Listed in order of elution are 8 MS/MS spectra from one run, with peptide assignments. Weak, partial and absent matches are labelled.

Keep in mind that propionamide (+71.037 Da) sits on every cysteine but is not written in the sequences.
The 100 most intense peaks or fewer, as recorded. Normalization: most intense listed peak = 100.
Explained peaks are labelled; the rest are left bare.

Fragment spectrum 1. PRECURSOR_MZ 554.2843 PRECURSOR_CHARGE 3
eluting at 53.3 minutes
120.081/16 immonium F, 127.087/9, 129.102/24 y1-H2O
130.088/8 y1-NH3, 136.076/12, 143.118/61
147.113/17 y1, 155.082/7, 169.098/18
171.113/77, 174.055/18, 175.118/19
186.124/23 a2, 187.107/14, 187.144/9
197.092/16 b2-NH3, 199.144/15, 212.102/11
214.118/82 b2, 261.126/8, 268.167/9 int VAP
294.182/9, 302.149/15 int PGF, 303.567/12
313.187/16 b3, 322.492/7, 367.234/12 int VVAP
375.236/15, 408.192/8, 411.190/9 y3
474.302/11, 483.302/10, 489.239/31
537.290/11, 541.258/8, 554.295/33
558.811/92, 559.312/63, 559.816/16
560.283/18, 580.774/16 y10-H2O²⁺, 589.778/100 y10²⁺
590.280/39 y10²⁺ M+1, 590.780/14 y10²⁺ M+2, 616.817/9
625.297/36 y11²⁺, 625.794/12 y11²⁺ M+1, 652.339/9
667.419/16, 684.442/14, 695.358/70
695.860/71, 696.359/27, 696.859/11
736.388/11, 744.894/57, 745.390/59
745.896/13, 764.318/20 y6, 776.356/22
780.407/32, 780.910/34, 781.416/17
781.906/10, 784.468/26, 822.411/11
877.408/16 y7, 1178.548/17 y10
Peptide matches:
- VNVVAPGFIHTDM[+31.9898]TK: highly likely, 90%
Species: Bos taurus

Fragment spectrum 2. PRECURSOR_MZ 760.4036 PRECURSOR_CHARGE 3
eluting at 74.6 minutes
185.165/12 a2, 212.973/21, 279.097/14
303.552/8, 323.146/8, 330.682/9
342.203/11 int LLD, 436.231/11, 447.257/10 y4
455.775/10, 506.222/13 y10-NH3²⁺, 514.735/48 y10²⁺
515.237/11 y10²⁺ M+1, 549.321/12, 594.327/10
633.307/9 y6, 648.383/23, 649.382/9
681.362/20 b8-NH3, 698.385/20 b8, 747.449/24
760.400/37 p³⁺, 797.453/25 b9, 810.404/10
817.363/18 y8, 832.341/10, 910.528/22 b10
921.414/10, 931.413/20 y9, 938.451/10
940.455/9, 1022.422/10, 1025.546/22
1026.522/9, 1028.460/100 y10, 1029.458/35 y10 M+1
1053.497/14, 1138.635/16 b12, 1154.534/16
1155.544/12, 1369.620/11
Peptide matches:
- LVGQGATAVLLDLPNSD[-18.0106]GETQAK: less likely, 20%
- LVGQGATAVLLDLPNS[-18.0106]DGETQAK: less likely, 15%
- another sequence or form: more likely than not, 65%

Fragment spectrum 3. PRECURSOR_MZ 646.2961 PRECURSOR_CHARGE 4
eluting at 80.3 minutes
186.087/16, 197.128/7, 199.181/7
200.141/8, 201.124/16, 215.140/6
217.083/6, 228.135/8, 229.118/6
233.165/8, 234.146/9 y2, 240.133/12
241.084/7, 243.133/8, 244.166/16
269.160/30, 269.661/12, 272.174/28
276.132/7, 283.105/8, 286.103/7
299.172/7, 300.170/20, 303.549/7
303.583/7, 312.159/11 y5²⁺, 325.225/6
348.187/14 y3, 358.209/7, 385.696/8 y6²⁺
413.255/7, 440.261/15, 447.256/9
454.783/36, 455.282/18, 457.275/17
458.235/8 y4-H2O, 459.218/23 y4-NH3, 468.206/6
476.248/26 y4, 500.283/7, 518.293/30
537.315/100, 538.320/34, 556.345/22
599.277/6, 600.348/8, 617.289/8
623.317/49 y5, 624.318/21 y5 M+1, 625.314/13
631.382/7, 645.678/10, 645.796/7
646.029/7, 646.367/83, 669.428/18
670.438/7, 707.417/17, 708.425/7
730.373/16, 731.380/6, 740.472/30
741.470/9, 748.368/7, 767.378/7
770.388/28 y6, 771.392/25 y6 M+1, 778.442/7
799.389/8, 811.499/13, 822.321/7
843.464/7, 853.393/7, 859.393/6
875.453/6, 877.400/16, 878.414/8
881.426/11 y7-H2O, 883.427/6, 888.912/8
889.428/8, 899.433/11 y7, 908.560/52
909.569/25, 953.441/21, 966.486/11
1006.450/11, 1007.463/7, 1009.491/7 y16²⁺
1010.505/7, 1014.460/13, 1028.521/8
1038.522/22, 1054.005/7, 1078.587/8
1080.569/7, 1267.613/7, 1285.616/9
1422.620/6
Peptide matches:
- GNSSESIEAIRDYEEEFFQNSK isolated at M+3: highly likely, 85%
- another sequence or form: less likely, 15%
Species: Bos taurus

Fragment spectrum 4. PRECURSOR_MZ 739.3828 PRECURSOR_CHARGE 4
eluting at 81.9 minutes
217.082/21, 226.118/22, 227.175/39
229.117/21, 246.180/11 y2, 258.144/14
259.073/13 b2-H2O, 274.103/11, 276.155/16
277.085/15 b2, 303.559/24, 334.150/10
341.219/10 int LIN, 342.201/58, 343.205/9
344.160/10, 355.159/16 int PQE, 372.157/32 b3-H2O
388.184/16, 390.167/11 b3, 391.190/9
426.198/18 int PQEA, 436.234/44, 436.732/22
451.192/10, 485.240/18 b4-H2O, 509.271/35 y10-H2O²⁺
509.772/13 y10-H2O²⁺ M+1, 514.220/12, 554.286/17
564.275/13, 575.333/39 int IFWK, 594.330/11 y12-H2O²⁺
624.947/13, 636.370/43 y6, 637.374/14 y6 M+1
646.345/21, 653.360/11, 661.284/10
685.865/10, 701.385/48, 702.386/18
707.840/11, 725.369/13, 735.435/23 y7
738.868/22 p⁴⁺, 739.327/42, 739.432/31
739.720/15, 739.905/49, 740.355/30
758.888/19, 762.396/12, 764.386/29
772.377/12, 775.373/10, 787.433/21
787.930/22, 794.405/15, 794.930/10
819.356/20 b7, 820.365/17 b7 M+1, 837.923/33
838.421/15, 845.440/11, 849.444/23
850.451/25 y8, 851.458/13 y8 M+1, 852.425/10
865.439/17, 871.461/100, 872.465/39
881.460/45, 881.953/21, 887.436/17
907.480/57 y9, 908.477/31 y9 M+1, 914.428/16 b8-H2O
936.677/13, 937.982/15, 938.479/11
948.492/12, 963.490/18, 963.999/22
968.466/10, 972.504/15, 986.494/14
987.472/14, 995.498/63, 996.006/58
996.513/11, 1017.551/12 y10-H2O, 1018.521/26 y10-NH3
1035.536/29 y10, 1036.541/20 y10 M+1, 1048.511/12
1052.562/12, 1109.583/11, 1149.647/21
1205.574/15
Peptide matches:
- EM[+15.9949]LINSDIFWKPQEAVQGDVGSFVVK isolated at M+2: more likely than not, 80%
- EM[+15.9949]LINSDIFWKPQ[+0.9840]EAVQGDVGSFVVK isolated at M+1: less likely, 5%
Species: Bos taurus

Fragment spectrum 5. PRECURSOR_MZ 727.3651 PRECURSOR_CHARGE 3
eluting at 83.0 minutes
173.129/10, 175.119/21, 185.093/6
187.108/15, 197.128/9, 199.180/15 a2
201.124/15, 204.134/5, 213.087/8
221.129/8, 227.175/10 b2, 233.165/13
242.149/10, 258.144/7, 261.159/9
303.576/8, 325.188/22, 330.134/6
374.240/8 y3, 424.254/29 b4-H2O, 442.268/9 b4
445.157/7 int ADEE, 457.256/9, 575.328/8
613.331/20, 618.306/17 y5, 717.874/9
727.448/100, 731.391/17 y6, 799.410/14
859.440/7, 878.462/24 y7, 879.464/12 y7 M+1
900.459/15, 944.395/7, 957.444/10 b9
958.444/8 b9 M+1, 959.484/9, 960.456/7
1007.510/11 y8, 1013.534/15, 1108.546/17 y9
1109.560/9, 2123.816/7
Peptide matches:
- LLQSADEEAITEFLDENLK isolated at M+2: almost certain, 99%
Species: Bos taurus

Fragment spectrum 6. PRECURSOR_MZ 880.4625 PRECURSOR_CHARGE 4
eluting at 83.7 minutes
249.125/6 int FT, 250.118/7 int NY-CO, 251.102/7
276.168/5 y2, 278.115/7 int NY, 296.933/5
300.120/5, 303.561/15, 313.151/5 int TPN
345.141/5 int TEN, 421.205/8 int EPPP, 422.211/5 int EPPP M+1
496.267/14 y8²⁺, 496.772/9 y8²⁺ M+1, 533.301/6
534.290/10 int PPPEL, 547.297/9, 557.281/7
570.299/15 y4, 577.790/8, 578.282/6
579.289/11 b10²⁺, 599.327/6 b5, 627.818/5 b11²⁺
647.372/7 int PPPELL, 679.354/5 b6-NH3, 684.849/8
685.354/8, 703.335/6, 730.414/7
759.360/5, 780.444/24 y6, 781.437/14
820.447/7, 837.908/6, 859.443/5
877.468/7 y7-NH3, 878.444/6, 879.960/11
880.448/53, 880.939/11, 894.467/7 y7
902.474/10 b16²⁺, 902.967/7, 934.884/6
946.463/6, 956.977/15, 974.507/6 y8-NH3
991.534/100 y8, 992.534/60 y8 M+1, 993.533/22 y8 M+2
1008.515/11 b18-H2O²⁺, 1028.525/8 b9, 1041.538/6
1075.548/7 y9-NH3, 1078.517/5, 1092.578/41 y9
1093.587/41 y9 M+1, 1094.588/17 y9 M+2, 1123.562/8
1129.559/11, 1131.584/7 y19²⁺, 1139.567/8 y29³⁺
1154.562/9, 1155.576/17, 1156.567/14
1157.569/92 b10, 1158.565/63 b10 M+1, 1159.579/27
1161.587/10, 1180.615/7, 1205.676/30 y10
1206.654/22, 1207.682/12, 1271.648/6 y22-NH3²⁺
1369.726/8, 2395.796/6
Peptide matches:
- VNTQRPFNAEPPPELLTENYITPNPIFFTR isolated at M+3: highly likely, 85%
- another sequence or form: less likely, 15%
Species: Bos taurus

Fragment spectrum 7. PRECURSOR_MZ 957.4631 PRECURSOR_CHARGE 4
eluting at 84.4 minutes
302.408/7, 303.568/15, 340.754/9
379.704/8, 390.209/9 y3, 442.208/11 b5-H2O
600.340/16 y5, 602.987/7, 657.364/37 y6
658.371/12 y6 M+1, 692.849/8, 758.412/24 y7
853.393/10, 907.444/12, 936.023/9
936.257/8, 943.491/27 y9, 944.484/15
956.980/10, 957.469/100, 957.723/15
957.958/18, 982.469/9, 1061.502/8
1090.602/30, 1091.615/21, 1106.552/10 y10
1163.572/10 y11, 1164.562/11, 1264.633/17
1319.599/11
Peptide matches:
- LSAMGLGYEDIDEIAPHIVYCSITGYGQTGPLSQR isolated at M+1: about even, 60%
- another sequence or form: about even, 40%

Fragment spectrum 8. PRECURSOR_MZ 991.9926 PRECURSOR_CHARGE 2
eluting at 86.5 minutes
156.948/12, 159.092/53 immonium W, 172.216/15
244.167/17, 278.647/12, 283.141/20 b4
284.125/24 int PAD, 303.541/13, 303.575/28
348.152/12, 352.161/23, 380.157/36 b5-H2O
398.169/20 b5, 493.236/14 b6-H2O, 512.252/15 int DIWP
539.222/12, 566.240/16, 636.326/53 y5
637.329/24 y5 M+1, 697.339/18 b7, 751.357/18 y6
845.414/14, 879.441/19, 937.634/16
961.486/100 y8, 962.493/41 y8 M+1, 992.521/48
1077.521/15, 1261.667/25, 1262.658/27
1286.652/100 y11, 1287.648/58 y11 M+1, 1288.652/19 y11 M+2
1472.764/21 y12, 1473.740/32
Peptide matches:
- GGPADIWPLDPLN[+0.9840]GAWFR: highly likely, 90%
Species: Bos taurus

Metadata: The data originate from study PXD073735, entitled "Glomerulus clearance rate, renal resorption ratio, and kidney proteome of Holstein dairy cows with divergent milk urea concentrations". The sample material stems from Bos taurus. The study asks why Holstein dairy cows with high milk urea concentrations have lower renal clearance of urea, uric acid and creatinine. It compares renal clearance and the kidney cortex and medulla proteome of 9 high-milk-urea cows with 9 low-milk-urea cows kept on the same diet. Experimental condition: strain: German Holstein; material: kidney cortex and medulla; medium: total mixed ration, 15% crude protein. The sample was digested using trypsin. What were the spectra measured on? Q Exactive HF.